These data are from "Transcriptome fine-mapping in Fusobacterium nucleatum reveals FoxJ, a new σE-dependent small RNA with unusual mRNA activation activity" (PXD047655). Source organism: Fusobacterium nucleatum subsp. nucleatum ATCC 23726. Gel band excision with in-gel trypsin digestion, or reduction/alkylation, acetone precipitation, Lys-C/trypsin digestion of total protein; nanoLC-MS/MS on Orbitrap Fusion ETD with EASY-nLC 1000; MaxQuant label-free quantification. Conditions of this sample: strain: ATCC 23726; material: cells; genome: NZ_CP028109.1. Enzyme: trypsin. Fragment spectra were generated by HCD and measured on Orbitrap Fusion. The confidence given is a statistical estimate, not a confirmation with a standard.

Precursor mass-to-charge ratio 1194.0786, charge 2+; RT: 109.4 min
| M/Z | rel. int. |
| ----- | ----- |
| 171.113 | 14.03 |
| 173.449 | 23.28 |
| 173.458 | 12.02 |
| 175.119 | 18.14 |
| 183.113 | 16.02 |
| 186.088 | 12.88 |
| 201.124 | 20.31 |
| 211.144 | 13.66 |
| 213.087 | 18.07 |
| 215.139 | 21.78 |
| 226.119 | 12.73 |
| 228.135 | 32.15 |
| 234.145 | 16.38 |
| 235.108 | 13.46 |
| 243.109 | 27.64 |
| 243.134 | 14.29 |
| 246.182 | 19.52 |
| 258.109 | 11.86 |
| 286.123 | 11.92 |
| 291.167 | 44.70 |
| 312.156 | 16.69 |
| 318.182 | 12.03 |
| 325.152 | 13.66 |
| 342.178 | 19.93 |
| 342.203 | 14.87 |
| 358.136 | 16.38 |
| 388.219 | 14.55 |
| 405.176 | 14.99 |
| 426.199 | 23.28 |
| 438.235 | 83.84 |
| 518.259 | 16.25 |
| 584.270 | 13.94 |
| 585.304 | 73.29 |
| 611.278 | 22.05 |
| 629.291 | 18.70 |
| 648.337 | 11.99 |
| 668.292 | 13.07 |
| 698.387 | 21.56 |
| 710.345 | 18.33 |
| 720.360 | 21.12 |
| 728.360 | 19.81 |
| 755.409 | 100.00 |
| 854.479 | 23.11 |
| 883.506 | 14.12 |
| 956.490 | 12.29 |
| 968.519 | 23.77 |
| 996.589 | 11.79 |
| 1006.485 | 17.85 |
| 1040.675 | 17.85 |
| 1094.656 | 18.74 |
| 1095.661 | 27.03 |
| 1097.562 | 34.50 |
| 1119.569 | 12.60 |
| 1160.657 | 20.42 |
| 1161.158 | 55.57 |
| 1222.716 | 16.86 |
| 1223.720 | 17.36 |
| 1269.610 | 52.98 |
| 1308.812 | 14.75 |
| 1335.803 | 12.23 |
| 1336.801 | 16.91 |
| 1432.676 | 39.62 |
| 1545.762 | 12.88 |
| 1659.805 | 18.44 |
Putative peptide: LGTDGGQVNLYGDENVGLFFGSK (0.99)
Elemental formula: C106H159N27O36
Calculated monoisotopic mass: 2386.1441 Da
Matched intensity: 54%
Bond coverage: 15 of 22
Protein match: Autotransporter domain-containing protein (HMPREF0397_1414, D5RDX9)
Protein positions: 583-605
Observed mass: 2386.143 Da
Order taken from the database: L1-G2, T3-Q7, G12-D13, S22-K23
Matched peaks: 234.145 y_2, 291.167 y_3, 438.235 y_4, 585.304 y_5, 698.387 y_6, 755.409 y_7, 854.479 y_8, 968.519 y_9, 1097.562 y_10, 1269.610 y_12, 1432.676 y_13, 1545.762 y_14, 1659.805 y_15, 171.113 b_2, 629.291 b_7, 728.360 b_8, 426.199 b_5-H2O, 611.278 b_7-H2O, 710.345 b_8-H2O, 186.088 int. GQ, 228.135 int. QV, 243.109 int. GGQ, 318.182 int. GLF, 342.178 int. QVN, 358.136 int. DGGQ